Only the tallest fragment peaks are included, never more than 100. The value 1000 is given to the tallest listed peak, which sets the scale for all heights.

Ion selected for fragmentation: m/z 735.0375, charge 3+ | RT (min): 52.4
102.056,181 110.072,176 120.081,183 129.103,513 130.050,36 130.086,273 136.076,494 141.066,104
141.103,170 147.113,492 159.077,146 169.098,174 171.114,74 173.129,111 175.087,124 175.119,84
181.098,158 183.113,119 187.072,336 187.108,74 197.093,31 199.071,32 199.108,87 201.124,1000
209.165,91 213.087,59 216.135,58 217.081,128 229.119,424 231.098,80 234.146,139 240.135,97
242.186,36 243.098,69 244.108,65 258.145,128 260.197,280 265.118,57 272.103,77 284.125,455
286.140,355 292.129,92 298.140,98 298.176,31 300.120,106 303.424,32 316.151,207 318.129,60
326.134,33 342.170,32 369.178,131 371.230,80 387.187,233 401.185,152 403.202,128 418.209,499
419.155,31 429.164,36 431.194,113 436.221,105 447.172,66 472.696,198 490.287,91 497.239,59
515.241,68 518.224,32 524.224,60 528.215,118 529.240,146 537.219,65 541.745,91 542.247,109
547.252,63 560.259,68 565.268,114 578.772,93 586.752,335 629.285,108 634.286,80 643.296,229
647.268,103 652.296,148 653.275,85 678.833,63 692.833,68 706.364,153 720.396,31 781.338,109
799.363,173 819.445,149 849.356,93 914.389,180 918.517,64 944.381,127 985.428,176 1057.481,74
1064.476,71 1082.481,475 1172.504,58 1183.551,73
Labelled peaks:
y1 +K	147.11
y2 +L	260.20
y4 +TE	490.29
y6 +SE	706.36
y7 +I	819.45
y8 +V	918.52
y12²⁺	720.40
b2 +VE	229.12
b8	1057.48
b8²⁺	529.24
b9 +D	1172.50
b9²⁺	586.75
b10²⁺ +L	643.30
b11²⁺ +V	692.83
y1-H2O	129.10
y1-NH3	130.09
y2-H2O	242.19
y3-H2O	371.23
b10-H2O²⁺	634.29
a2	201.12
internal-SET-H2O	300.12
internal-SET	318.13
internal-SETE	447.17
internal-DRHD	524.22
immonium E	102.06
immonium H	110.07
immonium Y	136.08
Best candidate: VEYQEDRHDLVISETELK
Confidence: 0.99
Theoretical neutral mass: 2202.0804 Da; Intensity explained: 39%; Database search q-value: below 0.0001; Source protein: Adenylyl cyclase-associated protein (CAP2, A0ABI7YY55); Observed mass: 2202.091 Da

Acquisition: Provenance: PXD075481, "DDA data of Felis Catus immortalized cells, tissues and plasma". Origin (species): Felis catus. Digestion was done with trypsin. Mass spectrometer Q Exactive HF, fragmentation HCD.